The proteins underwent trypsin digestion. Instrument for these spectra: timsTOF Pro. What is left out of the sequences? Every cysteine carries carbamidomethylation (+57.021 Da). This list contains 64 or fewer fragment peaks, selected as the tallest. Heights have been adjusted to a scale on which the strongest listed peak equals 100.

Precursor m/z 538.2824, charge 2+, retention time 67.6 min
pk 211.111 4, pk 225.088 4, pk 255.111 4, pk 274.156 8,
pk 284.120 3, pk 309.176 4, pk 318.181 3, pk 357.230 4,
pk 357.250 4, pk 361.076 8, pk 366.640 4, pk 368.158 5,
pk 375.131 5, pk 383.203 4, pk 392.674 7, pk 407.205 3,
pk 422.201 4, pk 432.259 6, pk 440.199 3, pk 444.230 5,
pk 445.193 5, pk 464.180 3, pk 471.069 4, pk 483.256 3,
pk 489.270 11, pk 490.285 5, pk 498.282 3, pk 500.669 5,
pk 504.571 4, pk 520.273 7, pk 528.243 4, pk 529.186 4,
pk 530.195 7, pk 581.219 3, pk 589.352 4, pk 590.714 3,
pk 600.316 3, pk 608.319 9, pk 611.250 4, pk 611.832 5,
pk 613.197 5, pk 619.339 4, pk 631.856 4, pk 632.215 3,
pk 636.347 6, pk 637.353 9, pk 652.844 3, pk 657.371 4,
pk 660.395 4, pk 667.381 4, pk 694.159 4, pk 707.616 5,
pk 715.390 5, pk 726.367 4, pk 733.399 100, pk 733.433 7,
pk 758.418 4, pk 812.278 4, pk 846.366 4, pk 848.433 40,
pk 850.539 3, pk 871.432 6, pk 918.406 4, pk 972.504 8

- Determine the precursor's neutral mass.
  The neutral mass is 1074.550 Da, from (m/z − 1.00728) × 2.

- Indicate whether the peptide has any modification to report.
  No, none to report.

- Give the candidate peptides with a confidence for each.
  NIDPFGGLSR (confidence 0.99)

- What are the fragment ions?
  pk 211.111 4 [b2-NH3], pk 225.088 4 [unknown], pk 255.111 4 [unknown], pk 274.156 8 [unknown],
pk 284.120 3 [unknown], pk 309.176 4 [unknown], pk 318.181 3 [unknown], pk 357.230 4 [y3-H2O],
pk 357.250 4 [unknown], pk 361.076 8 [unknown], pk 366.640 4 [unknown], pk 368.158 5 [unknown],
pk 375.131 5 [unknown], pk 383.203 4 [unknown], pk 392.674 7 [unknown], pk 407.205 3 [unknown],
pk 422.201 4 [b4-H2O], pk 432.259 6 [y4], pk 440.199 3 [unknown], pk 444.230 5 [unknown],
pk 445.193 5 [unknown], pk 464.180 3 [unknown], pk 471.069 4 [unknown], pk 483.256 3 [unknown],
pk 489.270 11 [y5], pk 490.285 5 [unknown], pk 498.282 3 [unknown], pk 500.669 5 [unknown],
pk 504.571 4 [unknown], pk 520.273 7 [unknown], pk 528.243 4 [unknown], pk 529.186 4 [unknown],
pk 530.195 7 [unknown], pk 581.219 3 [unknown], pk 589.352 4 [unknown], pk 590.714 3 [unknown],
pk 600.316 3 [unknown], pk 608.319 9 [unknown], pk 611.250 4 [unknown], pk 611.832 5 [unknown],
pk 613.197 5 [unknown], pk 619.339 4 [unknown], pk 631.856 4 [unknown], pk 632.215 3 [unknown],
pk 636.347 6 [y6], pk 637.353 9 [unknown], pk 652.844 3 [unknown], pk 657.371 4 [unknown],
pk 660.395 4 [unknown], pk 667.381 4 [unknown], pk 694.159 4 [unknown], pk 707.616 5 [unknown],
pk 715.390 5 [y7-H2O], pk 726.367 4 [unknown], pk 733.399 100 [y7], pk 733.433 7 [unknown],
pk 758.418 4 [unknown], pk 812.278 4 [unknown], pk 846.366 4 [unknown], pk 848.433 40 [y8],
pk 850.539 3 [unknown], pk 871.432 6 [unknown], pk 918.406 4 [unknown], pk 972.504 8 [unknown]